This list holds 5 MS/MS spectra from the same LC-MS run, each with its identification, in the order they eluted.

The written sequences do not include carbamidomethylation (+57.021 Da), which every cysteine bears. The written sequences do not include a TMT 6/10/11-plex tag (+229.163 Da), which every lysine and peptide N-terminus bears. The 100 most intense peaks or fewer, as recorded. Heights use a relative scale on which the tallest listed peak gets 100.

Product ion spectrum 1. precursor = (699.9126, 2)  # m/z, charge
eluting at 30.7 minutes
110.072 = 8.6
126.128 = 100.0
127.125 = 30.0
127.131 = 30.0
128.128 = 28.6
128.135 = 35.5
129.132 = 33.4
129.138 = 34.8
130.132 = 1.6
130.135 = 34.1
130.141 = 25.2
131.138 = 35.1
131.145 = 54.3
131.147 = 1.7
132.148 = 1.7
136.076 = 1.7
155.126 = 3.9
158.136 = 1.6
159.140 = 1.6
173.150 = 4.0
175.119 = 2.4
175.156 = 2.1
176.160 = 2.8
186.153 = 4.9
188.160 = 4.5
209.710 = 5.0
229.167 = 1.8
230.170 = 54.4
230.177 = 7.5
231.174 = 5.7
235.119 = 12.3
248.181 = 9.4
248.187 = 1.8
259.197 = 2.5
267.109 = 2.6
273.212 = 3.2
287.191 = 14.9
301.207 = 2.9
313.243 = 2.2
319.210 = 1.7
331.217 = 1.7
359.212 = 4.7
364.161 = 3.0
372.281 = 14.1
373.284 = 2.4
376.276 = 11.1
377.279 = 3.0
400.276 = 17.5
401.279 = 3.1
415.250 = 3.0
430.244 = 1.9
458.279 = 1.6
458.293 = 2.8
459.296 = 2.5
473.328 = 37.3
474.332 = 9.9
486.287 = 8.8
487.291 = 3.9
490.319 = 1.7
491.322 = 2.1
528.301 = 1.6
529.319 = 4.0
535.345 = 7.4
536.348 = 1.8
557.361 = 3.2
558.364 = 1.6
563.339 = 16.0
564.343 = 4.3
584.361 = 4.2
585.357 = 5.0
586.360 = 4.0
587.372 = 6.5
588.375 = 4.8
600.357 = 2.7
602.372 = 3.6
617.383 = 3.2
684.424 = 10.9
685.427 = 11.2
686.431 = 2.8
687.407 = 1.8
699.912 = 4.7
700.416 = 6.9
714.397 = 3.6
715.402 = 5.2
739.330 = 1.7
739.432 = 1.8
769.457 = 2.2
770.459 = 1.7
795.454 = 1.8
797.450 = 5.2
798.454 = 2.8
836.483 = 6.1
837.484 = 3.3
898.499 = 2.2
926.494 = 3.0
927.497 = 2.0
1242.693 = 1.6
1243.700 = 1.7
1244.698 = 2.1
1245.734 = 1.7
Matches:
  GIYPHEPK	99%
Backbone bonds with an ion: 7 of 7; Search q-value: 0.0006; Measured neutral mass: 1397.811 Da
Assigned peaks: immonium H (110.072); tag reporter (126.128); tag reporter (127.125); tag reporter (127.131); tag reporter (128.128); tag reporter (128.135); tag reporter (129.132); tag reporter (129.138); tag reporter (130.132); tag reporter (130.135); tag reporter (130.141); tag reporter (131.138); tag reporter (131.145); tag reporter (131.147); tag reporter isotope (132.148); immonium Y (136.076); intact tag (230.170); intact tag isotope (231.174); a1 (259.197); b1 (287.191); int PHE (364.161); a2 (372.281); a2 isotope (373.284); y1 (376.276); y1 isotope (377.279); b2 (400.276); b2 isotope (401.279); y2 (473.328); y2 isotope (474.332); a3 (535.345); a3 isotope (536.348); b3 (563.339); b3 isotope (564.343); y3-H2O (584.361); y3 (602.372); prec^2 (699.912); prec^2 isotope (700.416); y4 (739.432); a5 (769.457); a5 isotope (770.459); b5 (797.450); b5 isotope (798.454); y5 (836.483); y5 isotope (837.484); a6 (898.499); b6 (926.494); b6 isotope (927.497)

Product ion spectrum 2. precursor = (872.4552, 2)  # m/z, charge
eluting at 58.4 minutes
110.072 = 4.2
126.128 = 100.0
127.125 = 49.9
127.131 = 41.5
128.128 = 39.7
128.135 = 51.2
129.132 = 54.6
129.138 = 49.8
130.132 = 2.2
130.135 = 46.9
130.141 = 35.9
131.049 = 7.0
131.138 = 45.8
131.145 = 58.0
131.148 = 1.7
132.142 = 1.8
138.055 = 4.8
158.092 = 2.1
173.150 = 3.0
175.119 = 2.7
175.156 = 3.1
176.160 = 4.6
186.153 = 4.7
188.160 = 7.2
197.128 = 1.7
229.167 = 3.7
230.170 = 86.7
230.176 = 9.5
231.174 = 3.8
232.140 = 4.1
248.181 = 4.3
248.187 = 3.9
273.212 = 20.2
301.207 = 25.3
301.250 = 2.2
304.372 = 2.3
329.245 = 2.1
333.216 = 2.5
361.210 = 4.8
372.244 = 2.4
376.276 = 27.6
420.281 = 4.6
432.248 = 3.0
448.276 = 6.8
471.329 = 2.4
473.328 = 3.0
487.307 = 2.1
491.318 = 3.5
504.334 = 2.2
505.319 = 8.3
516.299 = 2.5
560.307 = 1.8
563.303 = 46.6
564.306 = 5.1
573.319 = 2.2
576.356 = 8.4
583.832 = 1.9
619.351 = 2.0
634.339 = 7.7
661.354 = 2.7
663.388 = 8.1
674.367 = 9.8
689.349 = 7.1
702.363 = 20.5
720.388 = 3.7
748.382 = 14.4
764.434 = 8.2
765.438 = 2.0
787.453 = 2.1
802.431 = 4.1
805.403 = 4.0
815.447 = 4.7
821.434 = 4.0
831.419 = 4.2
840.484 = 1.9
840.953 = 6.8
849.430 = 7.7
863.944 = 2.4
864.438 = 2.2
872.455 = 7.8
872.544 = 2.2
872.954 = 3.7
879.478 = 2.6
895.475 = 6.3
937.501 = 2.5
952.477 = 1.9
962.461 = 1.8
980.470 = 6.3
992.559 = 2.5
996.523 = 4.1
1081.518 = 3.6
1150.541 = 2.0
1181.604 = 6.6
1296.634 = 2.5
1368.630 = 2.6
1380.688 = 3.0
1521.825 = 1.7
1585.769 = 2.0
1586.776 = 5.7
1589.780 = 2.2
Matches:
  AFDANTMTSAEK	99%
Backbone bonds with an ion: 11 of 11; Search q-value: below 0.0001; Measured neutral mass: 1742.896 Da
Assigned peaks: tag reporter (126.128); tag reporter (127.125); tag reporter (127.131); tag reporter (128.128); tag reporter (128.135); tag reporter (129.132); tag reporter (129.138); tag reporter (130.132); tag reporter (130.135); tag reporter (130.141); tag reporter (131.138); tag reporter (131.145); tag reporter (131.148); tag reporter isotope (132.142); intact tag (230.170); intact tag isotope (231.174); a1 (273.212); b1 (301.207); y1 (376.276); a2 (420.281); b2 (448.276); y2-H2O (487.307); y2 (505.319); b3 (563.303); b3 isotope (564.306); y3 (576.356); b4 (634.339); y4 (663.388); a5 (720.388); b5 (748.382); y5 (764.434); y5 isotope (765.438); a6 (821.434); b6-H2O (831.419); b6 (849.430); prec-NH3^2 (863.944); prec-NH3^2 isotope (864.438); prec^2 (872.455); prec^2 isotope (872.954); y6 (895.475); a7 (952.477); b7-H2O (962.461); b7 (980.470); y7 (996.523); b8 (1081.518); b9-H2O (1150.541); y9 (1181.604); y10 (1296.634); b11 (1368.630)

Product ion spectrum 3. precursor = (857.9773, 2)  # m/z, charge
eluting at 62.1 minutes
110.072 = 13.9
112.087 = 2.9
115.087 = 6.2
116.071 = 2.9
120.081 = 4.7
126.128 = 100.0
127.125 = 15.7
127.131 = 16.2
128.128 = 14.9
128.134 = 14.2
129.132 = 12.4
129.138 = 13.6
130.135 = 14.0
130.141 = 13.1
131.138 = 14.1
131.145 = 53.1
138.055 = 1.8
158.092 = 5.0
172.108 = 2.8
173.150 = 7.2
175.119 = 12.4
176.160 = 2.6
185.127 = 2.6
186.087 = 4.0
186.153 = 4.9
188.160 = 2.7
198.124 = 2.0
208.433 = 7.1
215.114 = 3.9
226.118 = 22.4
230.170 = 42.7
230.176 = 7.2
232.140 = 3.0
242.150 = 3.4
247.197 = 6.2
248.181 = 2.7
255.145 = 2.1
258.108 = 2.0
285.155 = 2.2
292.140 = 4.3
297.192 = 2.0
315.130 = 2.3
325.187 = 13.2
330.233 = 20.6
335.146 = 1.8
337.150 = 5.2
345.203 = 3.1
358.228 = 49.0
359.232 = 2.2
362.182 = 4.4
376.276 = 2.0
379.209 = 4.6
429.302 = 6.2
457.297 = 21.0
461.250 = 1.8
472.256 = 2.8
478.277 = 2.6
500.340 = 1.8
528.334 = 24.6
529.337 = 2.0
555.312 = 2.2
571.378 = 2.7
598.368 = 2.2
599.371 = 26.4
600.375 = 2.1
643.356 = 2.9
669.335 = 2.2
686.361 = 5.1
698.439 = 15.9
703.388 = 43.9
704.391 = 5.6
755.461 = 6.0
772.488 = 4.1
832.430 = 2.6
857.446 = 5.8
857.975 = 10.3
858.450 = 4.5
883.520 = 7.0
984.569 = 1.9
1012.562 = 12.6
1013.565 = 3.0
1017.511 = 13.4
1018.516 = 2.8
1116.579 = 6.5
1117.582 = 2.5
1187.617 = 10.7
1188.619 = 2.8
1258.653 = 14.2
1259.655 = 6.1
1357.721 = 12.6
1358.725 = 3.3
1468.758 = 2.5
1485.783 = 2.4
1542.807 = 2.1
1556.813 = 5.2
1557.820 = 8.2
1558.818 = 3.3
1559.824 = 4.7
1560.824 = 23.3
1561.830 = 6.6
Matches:
  QVAAVGQEPQVFGR	99%
Backbone bonds with an ion: 12 of 13; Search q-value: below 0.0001; Measured neutral mass: 1713.940 Da
Assigned peaks: immonium R-NH3 (112.087); immonium F (120.081); tag reporter (126.128); tag reporter (127.125); tag reporter (127.131); tag reporter (128.128); tag reporter (128.134); tag reporter (129.132); tag reporter (129.138); tag reporter (130.135); tag reporter (130.141); tag reporter (131.138); tag reporter (131.145); y1-NH3 (158.092); y1 (175.119); int GQ (186.087); int PQ-CO (198.124); y2-NH3 (215.114); int PQ (226.118); intact tag (230.170); y2 (232.140); int VAA (242.150); int QE (258.108); int VGQ (285.155); int GQE (315.130); int PQV (325.187); a1 (330.233); b1 (358.228); b1 isotope (359.232); y3-NH3 (362.182); y3 (379.209); a2 (429.302); b2 (457.297); y4-NH3 (461.250); int PQVF (472.256); y4 (478.277); a3 (500.340); b3 (528.334); b3 isotope (529.337); a4 (571.378); b4 (599.371); b4 isotope (600.375); y6-NH3 (686.361); b5 (698.439); y6 (703.388); y6 isotope (704.391); b6 (755.461); y7 (832.430); prec^2 (857.975); b7 (883.520); a8 (984.569); b8 (1012.562); b8 isotope (1013.565); y9 (1017.511); y9 isotope (1018.516); y10 (1116.579); y10 isotope (1117.582); y11 (1187.617); y11 isotope (1188.619); y12 (1258.653); y12 isotope (1259.655); y13 (1357.721); y13 isotope (1358.725)

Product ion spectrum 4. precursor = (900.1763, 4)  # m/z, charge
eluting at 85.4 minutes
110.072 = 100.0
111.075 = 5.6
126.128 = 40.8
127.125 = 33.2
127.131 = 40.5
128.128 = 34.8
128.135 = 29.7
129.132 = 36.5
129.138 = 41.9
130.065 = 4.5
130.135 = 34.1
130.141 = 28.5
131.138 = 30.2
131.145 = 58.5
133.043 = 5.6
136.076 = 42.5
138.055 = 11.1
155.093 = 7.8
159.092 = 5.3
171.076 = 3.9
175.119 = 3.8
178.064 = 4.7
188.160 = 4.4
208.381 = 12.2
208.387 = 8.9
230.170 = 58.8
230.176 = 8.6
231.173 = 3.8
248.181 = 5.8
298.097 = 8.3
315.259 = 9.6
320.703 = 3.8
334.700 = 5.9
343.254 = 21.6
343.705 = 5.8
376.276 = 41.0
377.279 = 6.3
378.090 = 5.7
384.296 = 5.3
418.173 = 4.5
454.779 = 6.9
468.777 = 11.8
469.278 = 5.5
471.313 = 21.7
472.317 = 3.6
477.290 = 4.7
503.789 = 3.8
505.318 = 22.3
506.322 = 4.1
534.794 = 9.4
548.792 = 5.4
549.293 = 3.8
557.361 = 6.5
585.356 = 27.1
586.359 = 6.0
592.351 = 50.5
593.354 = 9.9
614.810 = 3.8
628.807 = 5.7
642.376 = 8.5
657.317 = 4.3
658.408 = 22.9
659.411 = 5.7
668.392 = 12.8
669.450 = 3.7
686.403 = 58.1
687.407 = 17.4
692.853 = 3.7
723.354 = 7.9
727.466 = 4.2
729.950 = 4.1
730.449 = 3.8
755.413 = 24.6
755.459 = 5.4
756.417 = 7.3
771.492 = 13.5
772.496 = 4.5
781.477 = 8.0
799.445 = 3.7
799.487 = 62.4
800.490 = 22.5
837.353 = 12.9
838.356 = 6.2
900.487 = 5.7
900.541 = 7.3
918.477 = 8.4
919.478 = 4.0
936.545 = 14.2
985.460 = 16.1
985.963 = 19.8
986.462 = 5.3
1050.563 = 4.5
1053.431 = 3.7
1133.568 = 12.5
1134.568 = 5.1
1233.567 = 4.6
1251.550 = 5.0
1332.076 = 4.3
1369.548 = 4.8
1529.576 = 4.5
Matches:
  IQNTLHCCGVTDYRDWTDTNYYSEK	99%
Backbone bonds with an ion: 16 of 24; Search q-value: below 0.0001; Measured neutral mass: 3596.676 Da
Assigned peaks: immonium H (110.072); immonium H isotope (111.075); tag reporter (126.128); tag reporter (127.125); tag reporter (127.131); tag reporter (128.128); tag reporter (128.135); tag reporter (129.132); tag reporter (129.138); tag reporter (130.135); tag reporter (130.141); tag reporter (131.138); tag reporter (131.145); immonium C(cam) (133.043); immonium Y (136.076); immonium W (159.092); intact tag (230.170); intact tag isotope (231.173); int HC (298.097); a1 (315.259); b1 (343.254); y1 (376.276); y1 isotope (377.279); int CCG (378.090); int CGVT (418.173); b6^2 (468.777); b6^2 isotope (469.278); b2 (471.313); b2 isotope (472.317); y2 (505.318); y2 isotope (506.322); b7^2 (548.792); b7^2 isotope (549.293); a3 (557.361); b3 (585.356); b3 isotope (586.359); y3 (592.351); y3 isotope (593.354); b8^2 (628.807); b9^2 (657.317); a4 (658.408); a4 isotope (659.411); b4-H2O (668.392); b4 (686.403); b4 isotope (687.407); y4 (755.413); y4 isotope (756.417); a5 (771.492); a5 isotope (772.496); b5-H2O (781.477); b5 (799.487); b5 isotope (800.490); y5 (918.477); y5 isotope (919.478); b6 (936.545); y13^2 (985.460); y13^2 isotope (985.963); y13^2 2nd isotope (986.462); y7 (1133.568); y7 isotope (1134.568); y18^2 (1251.550)

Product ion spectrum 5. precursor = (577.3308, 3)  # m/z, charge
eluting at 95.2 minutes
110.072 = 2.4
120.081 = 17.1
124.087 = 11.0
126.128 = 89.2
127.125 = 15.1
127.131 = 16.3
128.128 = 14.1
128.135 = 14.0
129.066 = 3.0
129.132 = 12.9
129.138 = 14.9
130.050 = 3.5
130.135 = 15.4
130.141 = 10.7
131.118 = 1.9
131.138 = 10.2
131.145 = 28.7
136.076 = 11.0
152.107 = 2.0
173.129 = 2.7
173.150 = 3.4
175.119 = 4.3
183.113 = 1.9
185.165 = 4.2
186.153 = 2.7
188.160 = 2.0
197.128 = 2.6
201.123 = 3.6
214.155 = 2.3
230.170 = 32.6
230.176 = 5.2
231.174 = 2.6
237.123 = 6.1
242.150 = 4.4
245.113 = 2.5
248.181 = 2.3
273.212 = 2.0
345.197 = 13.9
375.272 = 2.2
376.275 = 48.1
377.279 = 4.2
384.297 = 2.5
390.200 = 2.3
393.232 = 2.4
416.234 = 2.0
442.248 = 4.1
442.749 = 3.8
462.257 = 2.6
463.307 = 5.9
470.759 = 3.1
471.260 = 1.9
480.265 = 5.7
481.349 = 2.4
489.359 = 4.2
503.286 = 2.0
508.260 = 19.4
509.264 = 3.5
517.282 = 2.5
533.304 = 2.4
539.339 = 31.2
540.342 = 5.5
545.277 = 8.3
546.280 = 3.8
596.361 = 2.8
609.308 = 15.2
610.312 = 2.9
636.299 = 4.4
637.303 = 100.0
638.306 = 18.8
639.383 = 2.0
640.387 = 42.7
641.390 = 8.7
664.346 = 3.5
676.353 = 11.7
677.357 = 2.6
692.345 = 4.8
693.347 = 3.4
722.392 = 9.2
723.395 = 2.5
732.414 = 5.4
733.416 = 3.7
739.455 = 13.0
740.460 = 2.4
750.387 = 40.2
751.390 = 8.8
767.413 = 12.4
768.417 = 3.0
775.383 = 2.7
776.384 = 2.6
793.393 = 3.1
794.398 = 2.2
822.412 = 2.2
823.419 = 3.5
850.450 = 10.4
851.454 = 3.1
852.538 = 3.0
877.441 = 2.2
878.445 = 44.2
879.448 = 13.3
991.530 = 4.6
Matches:
  DYELQLVTYK	99%
Backbone bonds with an ion: 9 of 9; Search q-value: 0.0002; Measured neutral mass: 1728.971 Da
Assigned peaks: tag reporter (126.128); tag reporter (127.125); tag reporter (127.131); tag reporter (128.128); tag reporter (128.135); tag reporter (129.132); tag reporter (129.138); tag reporter (130.135); tag reporter (130.141); tag reporter (131.138); tag reporter (131.145); immonium Y (136.076); int VT-CO (173.129); int VT-H2O (183.113); int VT (201.123); int LQ-CO (214.155); intact tag (230.170); intact tag isotope (231.174); int LQ (242.150); b1 (345.197); y1 (376.275); y1 isotope (377.279); a2 (480.265); b2 (508.260); b2 isotope (509.264); y2 (539.339); y2 isotope (540.342); a3 (609.308); a3 isotope (610.312); b3 (637.303); b3 isotope (638.306); y3 (640.387); y3 isotope (641.390); a4 (722.392); a4 isotope (723.395); y4 (739.455); y4 isotope (740.460); b4 (750.387); b4 isotope (751.390); a5 (850.450); a5 isotope (851.454); y5 (852.538); b5 (878.445); b5 isotope (879.448); b6 (991.530)
Probable co-eluting peptide: EGEFTLSAMTSGIR, charge 3, m/z 576.63; its peaks: y1 (175.119); b2 (416.234); y5 (533.304); b3 (545.277); y6 (664.346); b4 (692.345); b5 (793.393); y8 (822.412)

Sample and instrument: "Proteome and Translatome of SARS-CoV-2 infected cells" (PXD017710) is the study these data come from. Organism of origin: Homo sapiens. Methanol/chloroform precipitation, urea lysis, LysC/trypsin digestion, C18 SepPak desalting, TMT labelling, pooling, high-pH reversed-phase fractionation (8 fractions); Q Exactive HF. Sample details: run type: fraction series; material: cells; fraction: 4. Cleaved with trypsin. The measurements used Q Exactive HF as the mass spectrometer and HCD for fragmentation.